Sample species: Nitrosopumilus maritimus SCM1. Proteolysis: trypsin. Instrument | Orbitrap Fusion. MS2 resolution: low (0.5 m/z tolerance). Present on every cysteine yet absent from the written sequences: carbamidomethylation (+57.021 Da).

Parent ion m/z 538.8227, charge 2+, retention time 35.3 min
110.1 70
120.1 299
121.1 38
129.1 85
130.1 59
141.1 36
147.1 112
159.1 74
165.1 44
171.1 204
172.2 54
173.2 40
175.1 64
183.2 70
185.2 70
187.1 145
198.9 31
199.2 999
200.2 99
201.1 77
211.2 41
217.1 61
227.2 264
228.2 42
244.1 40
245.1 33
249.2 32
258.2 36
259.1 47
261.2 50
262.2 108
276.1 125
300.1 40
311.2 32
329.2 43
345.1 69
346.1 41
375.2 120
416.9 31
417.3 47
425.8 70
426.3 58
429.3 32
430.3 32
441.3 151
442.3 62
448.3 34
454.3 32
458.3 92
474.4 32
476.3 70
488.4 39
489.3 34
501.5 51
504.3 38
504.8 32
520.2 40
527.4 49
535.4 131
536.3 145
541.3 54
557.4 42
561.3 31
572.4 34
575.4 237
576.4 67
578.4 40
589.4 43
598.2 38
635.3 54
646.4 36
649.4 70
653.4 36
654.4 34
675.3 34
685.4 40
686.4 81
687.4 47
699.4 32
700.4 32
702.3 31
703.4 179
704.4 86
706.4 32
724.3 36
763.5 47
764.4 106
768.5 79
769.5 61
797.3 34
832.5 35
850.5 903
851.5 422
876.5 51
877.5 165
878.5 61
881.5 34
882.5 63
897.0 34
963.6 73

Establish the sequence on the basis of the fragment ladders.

The uncharged mass of the precursor at m/z 538.8227 (2+) is 1075.631 Da.

y series (read from the C-terminus; start 19.018, water plus a proton):
y1 147.1: +128.1 = K/Q
y2 262.2: +115.1 = D
y3 375.2: +113.0 = L/I
y4 488.4: +113.2 = L/I
y5 575.4: +87.0 = S
y6 703.4: +128.0 = K/Q
y7 850.5: +147.1 = F
y8 963.6: +113.1 = L/I
Subtracting the last y ion from MH+: 113.0 = L/I

b ions: N-terminus first, starting mass one proton (1.007):
b2 227.2: +226.2 = a gap, perhaps E + P, or L/I + L/I
b? 589.4: +362.2 = a gap that this step does not resolve

The peptide assignment is LIFQSIIDK, for which the calculated mass is 1075.628 Da. These steps cannot tell L from I or K from Q.

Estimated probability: 0.99
Ions assigned:
y1 147.1
y2 262.2
y3 375.2
y4 488.4
y5 575.4
y6 703.4
y7 850.5
y8 963.6
b2 227.2
b5 589.4
y1-H2O 129.1
y2-H2O 244.1
y5-H2O 557.4
y6-NH3 686.4
y7-H2O 832.5
b5-NH3 572.4
a2 199.2
imm(F) 120.1
y5 M+1 576.4
y6-NH3 M+1 687.4
y6 M+1 704.4
y7 M+1 851.5